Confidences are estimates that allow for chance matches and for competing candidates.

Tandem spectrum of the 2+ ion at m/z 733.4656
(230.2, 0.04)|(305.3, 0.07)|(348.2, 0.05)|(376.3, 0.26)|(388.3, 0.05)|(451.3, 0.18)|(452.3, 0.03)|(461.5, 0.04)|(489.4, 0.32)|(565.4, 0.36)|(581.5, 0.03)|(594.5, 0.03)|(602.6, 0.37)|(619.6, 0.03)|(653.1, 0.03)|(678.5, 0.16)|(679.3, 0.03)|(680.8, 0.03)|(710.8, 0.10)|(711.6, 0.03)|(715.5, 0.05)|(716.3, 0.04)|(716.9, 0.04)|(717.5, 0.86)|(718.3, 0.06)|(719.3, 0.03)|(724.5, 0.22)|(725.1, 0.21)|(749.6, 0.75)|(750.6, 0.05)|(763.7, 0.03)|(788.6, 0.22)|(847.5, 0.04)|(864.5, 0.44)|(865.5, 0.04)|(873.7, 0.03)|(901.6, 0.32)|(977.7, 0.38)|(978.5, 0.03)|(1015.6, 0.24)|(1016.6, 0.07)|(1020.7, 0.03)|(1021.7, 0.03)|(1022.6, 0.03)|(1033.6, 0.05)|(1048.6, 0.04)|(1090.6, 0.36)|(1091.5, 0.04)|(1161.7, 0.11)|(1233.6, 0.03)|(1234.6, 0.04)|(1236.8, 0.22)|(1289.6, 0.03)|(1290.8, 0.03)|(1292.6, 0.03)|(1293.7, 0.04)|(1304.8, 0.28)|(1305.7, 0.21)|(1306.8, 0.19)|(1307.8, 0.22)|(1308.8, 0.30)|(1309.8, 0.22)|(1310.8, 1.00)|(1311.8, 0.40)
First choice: [TMTpro]-ALLDALNK[TMTpro]
Certainty: 99%
Modified residues: a TMTpro tag on the N-terminus and a TMTpro tag on K8
Molecular formula: C54[13C]14H118N12[15N]4O18
Monoisotopic mass: 1464.9161 Da
Error: +0.4 ppm
Protein: Regulator of G-protein signaling 9-binding protein (Rgs9bp, Q148R9)
Organism: Mus musculus
Precursor neutral mass: 1464.917 Da
Residues whose order the peaks leave open: none
Labelled peaks: {"b_1": 376.3, "y_1": 451.3, "y_1 iso1": 452.3, "a_2": 461.5, "b_2": 489.4, "y_2": 565.4, "b_3": 602.6, "y_3": 678.5, "y_3 iso1": 679.3, "b_4": 717.5, "b_4 iso1": 718.3, "prec-H2O²⁺": 724.5, "y_4": 749.6, "y_4 iso1": 750.6, "b_5": 788.6, "y_5-NH3": 847.5, "y_5": 864.5, "y_5 iso1": 865.5, "a_6": 873.7, "b_6": 901.6, "y_6": 977.7, "y_6 iso1": 978.5, "b_7": 1015.6, "b_7 iso1": 1016.6, "y_7": 1090.6, "y_7 iso1": 1091.5}

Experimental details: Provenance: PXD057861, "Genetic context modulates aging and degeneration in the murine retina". The sample analysed here came from Mus musculus. Conditions of this sample: material: retina; mixed conditions: nine mouse strains at 4, 12 and 18 months, both sexes, plus pooled carrier channel. Proteins were proteolysed with trypsin. MS/MS on Orbitrap Eclipse, fragmentation by CID. MS2 resolution: low (0.5 m/z tolerance).